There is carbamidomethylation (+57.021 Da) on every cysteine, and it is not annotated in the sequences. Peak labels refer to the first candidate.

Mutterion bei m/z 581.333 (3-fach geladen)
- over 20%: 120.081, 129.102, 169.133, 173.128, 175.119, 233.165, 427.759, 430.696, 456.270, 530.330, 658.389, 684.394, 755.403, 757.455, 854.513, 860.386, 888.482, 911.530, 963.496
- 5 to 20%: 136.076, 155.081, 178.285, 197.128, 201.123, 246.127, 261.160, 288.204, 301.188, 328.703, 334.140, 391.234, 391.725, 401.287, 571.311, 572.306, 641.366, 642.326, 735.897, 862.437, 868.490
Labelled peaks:
y1 +R	175.119
y2 +L	288.204
y3 +I	401.287
y4 +E	530.330
y5 +Q	658.389
y6 +V	757.455
y7 +P	854.513
y7++	427.759
y8 +G	911.530
y8++	456.270
b5	571.311
b6 +I	684.394
b8 +FG	888.482
y5-NH3	641.366
int(GP)	155.081
int(PV-CO)	169.133
int(PV)	197.128
int(IF-CO)	233.165
int(IF)	261.160
imm(F)	120.081
Proposed sequence: IAKEEIFGPVQEILR
ID confidence: firm
Elemental formula: C80H132N20O23; Calculated monoisotopic mass: 1740.9774 Da; Explained intensity: 63%; Cleavages seen: 10 of 14; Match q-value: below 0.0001; Protein match: Retinal dehydrogenase 2 (Aldh1a2, Q62148); Location: 413-427

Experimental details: The sample was prepared from Mus musculus. Recorded for this sample: material: chromatoid body from testis; genotype: control (Smg6 floxed, Ngn3-Cre negative); extract: DDX4 immunoprecipitation (chromatoid body isolation). Peptides were generated by digestion with trypsin. Precursors were fragmented using HCD; instrument: LTQ Orbitrap Elite.